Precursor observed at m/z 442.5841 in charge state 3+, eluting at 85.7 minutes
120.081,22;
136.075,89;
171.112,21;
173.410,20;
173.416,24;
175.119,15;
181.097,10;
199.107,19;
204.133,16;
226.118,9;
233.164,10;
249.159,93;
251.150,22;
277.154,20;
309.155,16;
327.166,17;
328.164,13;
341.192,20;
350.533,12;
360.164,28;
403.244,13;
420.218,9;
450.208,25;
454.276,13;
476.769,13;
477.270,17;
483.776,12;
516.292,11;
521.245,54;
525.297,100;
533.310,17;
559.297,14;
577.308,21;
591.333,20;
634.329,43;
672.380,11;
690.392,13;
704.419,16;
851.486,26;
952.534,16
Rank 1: IYPTFLHLHGK (99%)
Monoisotopic mass: 1324.7292 Da
Matched intensity: 58%
Bond coverage: 8 of 10
Residues whose order the peaks leave open: I1-Y2, G10-K11
Peak identities: 120.08 is F immonium, 136.08 is Y immonium, 171.11 is internal-PT-CO, 181.10 is internal-PT-H2O, 199.11 is internal-PT, 204.13 is y2+, 249.16 is a2+, 251.15 is internal-LH, 277.15 is b2+, 341.19 is y3+, 350.53 is y9+++, 454.28 is y4+, 476.77 is y8++, 516.29 is y9-H2O++, 525.30 is y9++, 591.33 is y5+, 704.42 is y6+, 851.49 is y7+, 952.53 is y8+

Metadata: This sample is of Homo sapiens origin. Recorded for this sample: material: cells; extract: tryptic digest, VVA lectin enrichment (Tn glycopeptides). Enzymatic digestion was performed using trypsin. Run on Orbitrap Fusion, fragmented with HCD.